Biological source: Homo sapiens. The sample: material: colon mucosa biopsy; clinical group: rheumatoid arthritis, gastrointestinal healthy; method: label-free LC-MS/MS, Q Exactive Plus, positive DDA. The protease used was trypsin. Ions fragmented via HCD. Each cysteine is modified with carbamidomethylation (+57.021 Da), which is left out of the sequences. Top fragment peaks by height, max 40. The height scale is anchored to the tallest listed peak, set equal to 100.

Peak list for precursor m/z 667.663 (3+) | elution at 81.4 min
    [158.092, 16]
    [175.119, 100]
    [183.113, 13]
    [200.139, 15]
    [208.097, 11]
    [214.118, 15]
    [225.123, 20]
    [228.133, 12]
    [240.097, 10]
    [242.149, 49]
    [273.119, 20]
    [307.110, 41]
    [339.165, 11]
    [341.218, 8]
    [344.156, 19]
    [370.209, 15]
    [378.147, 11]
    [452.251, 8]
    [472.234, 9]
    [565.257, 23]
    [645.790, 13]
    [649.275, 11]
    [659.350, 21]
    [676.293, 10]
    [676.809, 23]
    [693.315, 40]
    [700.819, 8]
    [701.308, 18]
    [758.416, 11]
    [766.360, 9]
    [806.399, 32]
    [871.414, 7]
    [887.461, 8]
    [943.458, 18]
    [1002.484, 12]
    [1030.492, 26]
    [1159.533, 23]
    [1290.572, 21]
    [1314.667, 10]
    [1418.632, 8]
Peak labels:
mz,ion
175.119,y1
565.257,y5
693.315,y6
806.399,y7
943.458,y8
472.234,y8++
1030.492,y9
1159.533,y10
1290.572,y11
645.790,y11++
1418.632,y12
766.360,y13++
242.149,b2
370.209,b3
158.092,y1-NH3
273.119,y2-NH3
676.293,y6-NH3
700.819,y12-H2O++
701.308,y12-NH3++
871.414,y15-NH3++
225.123,b2-NH3
452.251,b4-NH3
200.139,internal-QV-CO
228.133,internal-QV
341.218,internal-QVL
Candidate peptides:
  LQQVLQMESHIQSTSDR picked at isotope +1 | probable
  LQQ(deam)VLQMESHIQSTSDR | outside chance
Monoisotopic mass: 1998.9793 Da | Intensity explained: 70% | Bonds covered: 12 of 16 | Protein match: Importin subunit beta-1 (KPNB1, Q14974) | Taxon: Homo sapiens | Neutral mass: 1999.967 Da (M+1 peak) | Order taken from the database: L1-Q2, S13-D16